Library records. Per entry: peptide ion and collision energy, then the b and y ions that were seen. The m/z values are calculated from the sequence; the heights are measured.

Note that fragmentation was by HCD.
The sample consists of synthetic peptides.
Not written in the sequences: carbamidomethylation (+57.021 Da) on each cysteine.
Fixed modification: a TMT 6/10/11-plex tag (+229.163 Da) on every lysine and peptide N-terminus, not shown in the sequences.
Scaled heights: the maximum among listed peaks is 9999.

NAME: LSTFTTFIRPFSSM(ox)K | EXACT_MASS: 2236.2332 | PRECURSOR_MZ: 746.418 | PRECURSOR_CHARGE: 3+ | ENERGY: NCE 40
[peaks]
[343.254, 9999] b1;
[880.498, 7885] b6;
[376.276, 6537] y1;
[779.450, 5771] b5;
[531.334, 5385] b3;
[430.286, 5000] b2;
[678.402, 5000] b4;
[1027.566, 5000] b7;
[648.879, 4614] b9^2;
[1140.650, 2885] b8;
[941.496, 1538] y6;
[697.375, 769] y4;
[770.940, 769] b11^2;
[814.456, 769] b12^2;
[610.343, 577] y3;
[857.972, 384] b13^2;
[1296.751, 384] b9;
[1357.750, 384] y9;
[471.252, 192] y6^2;
[523.311, 192] y2

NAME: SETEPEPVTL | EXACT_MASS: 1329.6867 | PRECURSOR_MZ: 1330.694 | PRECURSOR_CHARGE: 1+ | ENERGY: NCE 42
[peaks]
[446.245, 9999] b2;
[547.292, 5497] b3;
[676.335, 4499] b4;
[317.202, 4299] b1;
[233.150, 1600] y2;
[773.388, 1400] b5;
[902.430, 700] b6;
[429.271, 300] y4;
[132.102, 200] y1

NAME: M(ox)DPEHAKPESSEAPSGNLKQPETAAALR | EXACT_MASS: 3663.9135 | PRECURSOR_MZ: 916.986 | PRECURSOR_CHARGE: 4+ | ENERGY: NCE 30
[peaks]
[1058.570, 9999] y26^3;
[492.233, 7499] b2;
[642.345, 7499] b7^2;
[1191.627, 7499] y21^2;
[828.457, 5000] y8;
[891.507, 2500] y15^2

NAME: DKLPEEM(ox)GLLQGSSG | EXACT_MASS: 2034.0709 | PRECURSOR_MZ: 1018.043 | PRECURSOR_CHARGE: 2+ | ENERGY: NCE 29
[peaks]
[744.413, 9999] b9^2;
[800.955, 8398] b10^2;
[864.984, 7099] b11^2;
[815.539, 4299] b3;
[687.871, 4199] b8^2;
[345.197, 2400] b1;
[435.183, 2400] y5;
[893.495, 2300] b12^2;
[937.011, 1899] b13^2;
[702.455, 1400] b2;
[548.267, 1300] y6;
[659.360, 1300] b7^2;
[1170.677, 1000] b6;
[1487.818, 900] b9;
[1041.635, 800] b5;
[1600.902, 800] b10;
[980.527, 600] b14^2;
[163.071, 500] y2;
[1220.546, 500] y12;
[1317.712, 400] b7;
[250.103, 300] y3;
[718.373, 300] y8;
[1374.734, 300] b8;
[307.125, 200] y4;
[1690.888, 200] y14;
[912.592, 100] b4;
[994.451, 100] y10

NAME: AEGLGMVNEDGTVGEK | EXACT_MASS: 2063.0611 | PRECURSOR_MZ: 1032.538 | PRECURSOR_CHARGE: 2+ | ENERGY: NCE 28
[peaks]
[819.477, 9999] y6;
[562.340, 4499] y3;
[1245.598, 3899] b10;
[376.276, 3501] y1;
[430.250, 3401] b2;
[600.355, 3401] b4;
[887.486, 2600] b7;
[788.417, 2300] b6;
[657.377, 1600] b5;
[301.207, 1500] b1;
[934.504, 1400] y7;
[1177.590, 1300] y9;
[661.408, 1000] y4;
[1001.529, 1000] b8;
[487.271, 900] b3;
[1063.547, 900] y8;
[1276.658, 900] y10;
[1130.571, 800] b9;
[1464.720, 700] y12;
[505.318, 600] y2;
[882.438, 400] y15^2;
[1634.826, 400] y14;
[762.456, 300] y5;
[1403.667, 300] b12

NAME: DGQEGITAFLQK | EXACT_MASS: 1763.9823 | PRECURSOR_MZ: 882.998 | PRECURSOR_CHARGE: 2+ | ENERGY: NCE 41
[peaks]
[716.341, 9999] b5;
[376.276, 8398] y1;
[345.197, 7499] b1;
[530.277, 6401] b3;
[659.320, 6000] b4;
[504.334, 5698] y2;
[829.425, 4899] b6;
[930.473, 4299] b7;
[1001.510, 4299] b8;
[617.418, 4099] y3;
[402.219, 3401] b2;
[764.487, 2900] y4;
[1148.578, 2800] b9;
[936.572, 2099] y6;
[835.524, 1999] y5;
[1106.677, 1000] y8;
[1261.663, 900] b10;
[1049.656, 400] y7;
[1235.720, 400] y9;
[1389.721, 400] b11;
[1420.800, 400] y11

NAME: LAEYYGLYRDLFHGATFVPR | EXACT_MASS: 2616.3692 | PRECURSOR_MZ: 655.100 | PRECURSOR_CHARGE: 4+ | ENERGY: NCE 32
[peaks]
[867.459, 9999] b12^2;
[747.415, 6923] y7;
[619.356, 3462] y5;
[643.335, 3462] b14^3;
[737.382, 2693] b10^2;
[793.924, 2693] b11^2;
[442.741, 2307] y8^2;
[624.328, 1922] b13^3;
[667.014, 1922] b15^3;
[690.393, 1922] y6;
[706.397, 1922] b4;
[518.309, 1538] y4;
[543.334, 1153] b3;
[874.965, 1153] y15^2;
[371.240, 769] y3;
[572.817, 769] y10^2;
[175.119, 384] y1;
[272.172, 384] y2;
[700.697, 384] b16^3;
[869.461, 384] b5;
[956.497, 384] y16^2

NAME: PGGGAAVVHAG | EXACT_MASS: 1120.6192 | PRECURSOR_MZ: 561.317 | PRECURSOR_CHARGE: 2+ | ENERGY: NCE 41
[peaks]
[739.430, 9999] b7;
[838.498, 9901] b8;
[640.362, 6601] b6;
[284.135, 4799] y3;
[488.282, 2500] b9^2;
[569.324, 1400] b5;
[383.204, 600] y4;
[523.801, 600] b10^2;
[498.287, 300] b4;
[441.266, 200] b3;
[147.076, 100] y2;
[384.244, 100] b2;
[482.272, 100] y5

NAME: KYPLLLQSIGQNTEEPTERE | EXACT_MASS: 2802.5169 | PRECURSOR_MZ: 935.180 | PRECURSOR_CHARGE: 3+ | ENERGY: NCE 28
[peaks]
[657.931, 9999] b7^2;
[701.447, 9701] b8^2;
[593.902, 6699] b6^2;
[631.305, 6601] y5;
[537.360, 5600] b5^2;
[1289.560, 5097] y11;
[757.989, 4499] b9^2;
[786.500, 3401] b10^2;
[1087.117, 3200] b15^2;
[850.529, 3000] b11^2;
[760.347, 2500] y6;
[480.818, 2300] b4^2;
[1104.480, 1999] y9;
[907.551, 1800] b12^2;
[990.437, 1600] y8;
[1489.677, 1500] y13;
[889.390, 1400] y7;
[1022.596, 1200] b14^2;
[375.749, 1000] b2^2;
[1186.796, 1000] b6;
[1232.539, 1000] y10;
[958.074, 900] b13^2;
[1073.712, 900] b5;
[304.162, 800] y2;
[750.491, 800] b2;
[1402.645, 800] y12;
[587.428, 600] b1;
[960.628, 600] b4;
[1314.855, 600] b7;
[1401.887, 500] b8;
[701.826, 400] y12^2;
[809.371, 400] y14^2;
[1617.735, 400] y14;
[433.204, 300] y3;
[616.773, 300] y10^2;
[645.284, 300] y11^2;
[745.342, 300] y13^2;
[1250.689, 300] b18^2;
[1514.971, 300] b9;
[294.218, 200] b1^2;
[424.276, 200] b3^2;
[534.252, 200] y4;
[865.913, 200] y15^2;
[1730.819, 200] y15